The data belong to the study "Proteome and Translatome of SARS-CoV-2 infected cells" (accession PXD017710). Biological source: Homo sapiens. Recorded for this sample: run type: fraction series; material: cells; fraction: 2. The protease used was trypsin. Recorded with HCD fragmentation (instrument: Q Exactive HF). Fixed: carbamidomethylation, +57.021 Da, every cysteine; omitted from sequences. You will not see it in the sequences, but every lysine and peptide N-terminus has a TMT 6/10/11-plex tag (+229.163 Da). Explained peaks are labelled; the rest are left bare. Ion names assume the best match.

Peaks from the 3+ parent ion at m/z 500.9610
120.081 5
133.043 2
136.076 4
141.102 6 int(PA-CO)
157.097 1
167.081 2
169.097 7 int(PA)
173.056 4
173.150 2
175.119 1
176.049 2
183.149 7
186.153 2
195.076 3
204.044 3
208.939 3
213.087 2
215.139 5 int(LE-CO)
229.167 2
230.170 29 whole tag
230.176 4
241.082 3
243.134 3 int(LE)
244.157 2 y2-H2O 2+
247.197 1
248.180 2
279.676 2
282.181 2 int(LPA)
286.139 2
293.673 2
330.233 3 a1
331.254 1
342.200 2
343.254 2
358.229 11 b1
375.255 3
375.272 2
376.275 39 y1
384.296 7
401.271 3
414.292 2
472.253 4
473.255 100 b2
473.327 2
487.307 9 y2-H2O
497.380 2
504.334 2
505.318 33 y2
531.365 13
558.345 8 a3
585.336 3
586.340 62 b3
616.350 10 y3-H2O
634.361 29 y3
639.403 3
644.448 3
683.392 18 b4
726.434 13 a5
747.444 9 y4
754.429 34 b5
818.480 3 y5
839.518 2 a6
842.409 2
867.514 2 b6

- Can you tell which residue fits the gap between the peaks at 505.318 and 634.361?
  A difference of 129.043 is observed; it matches glutamate (E), residue mass 129.043.

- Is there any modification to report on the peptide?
  None to report.

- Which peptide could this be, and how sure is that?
  1) QDLPALEEK	99%